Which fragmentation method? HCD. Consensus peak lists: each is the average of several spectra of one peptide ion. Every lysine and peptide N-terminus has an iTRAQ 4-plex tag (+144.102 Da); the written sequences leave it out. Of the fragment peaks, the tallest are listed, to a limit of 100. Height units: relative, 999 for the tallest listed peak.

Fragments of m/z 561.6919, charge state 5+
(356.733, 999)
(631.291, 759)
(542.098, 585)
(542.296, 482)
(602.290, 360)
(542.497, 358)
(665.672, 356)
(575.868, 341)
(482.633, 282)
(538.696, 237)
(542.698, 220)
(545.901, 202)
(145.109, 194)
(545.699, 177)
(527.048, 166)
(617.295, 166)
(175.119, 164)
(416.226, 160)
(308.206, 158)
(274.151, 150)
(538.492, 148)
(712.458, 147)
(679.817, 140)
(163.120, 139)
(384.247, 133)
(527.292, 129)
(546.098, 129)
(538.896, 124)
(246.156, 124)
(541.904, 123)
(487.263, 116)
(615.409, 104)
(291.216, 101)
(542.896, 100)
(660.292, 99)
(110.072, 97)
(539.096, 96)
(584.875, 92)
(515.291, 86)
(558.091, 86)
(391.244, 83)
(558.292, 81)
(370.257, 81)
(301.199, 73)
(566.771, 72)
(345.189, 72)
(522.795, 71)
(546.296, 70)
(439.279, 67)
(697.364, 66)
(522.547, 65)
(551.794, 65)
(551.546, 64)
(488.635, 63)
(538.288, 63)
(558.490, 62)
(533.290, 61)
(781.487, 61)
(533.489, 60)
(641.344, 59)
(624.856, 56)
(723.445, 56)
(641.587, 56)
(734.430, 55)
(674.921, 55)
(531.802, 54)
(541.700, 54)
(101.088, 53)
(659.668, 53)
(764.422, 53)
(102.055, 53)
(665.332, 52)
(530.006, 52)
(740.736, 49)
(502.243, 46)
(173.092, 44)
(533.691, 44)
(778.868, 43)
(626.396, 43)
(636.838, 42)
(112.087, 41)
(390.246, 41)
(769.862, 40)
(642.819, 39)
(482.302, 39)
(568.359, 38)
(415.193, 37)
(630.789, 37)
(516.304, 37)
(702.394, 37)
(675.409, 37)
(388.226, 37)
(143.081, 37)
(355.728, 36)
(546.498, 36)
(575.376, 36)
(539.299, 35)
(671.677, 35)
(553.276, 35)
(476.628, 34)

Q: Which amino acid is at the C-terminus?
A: Residue: arginine (R).

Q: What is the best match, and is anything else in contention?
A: EAAADTSGREEPPTPKS(ph)PPKAR, 98%

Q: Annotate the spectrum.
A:
356.733	y(5)++
631.291	b(11)++
542.098	parent-H3PO4^5
542.296	parent-H3PO4^5 isotope
602.290	b(5)+
542.497	parent-H3PO4^5 2nd isotope
575.868	y(8)-H3PO4++
542.698	parent-H3PO4^5 3rd isotope
145.109	cleaved tag
175.119	y(1)+
416.226	b(3)+
308.206	y(4)++
274.151	b(1)+
712.458	y(5)+
679.817	b(12)++
246.156	y(2)+
487.263	b(4)+
615.409	y(4)+
515.291	y(11)+++
558.091	parent-H2O^5
391.244	y(6)-H3PO4++
558.292	parent-H2O^5 isotope
370.257	internal PK
566.771	b(10)++
345.189	b(2)+
558.490	parent-H2O^5 2nd isotope
624.856	y(8)++
723.445	y(11)-H3PO4++
674.921	y(10)-H3PO4++
102.055	immonium E
778.868	b(14)++
626.396	y(9)-H3PO4++
112.087	immonium R-NH3
769.862	b(14)-H2O++
568.359	internal PTPK
415.193	internal REE
388.226	a(3)+
143.081	internal AA

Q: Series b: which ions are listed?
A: b1, b2, b3, b4, b5, b10, b11, b12 and b14.

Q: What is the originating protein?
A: Formin-like protein 1 (Fmnl1, Q9JL26), residues 1005 to 1026.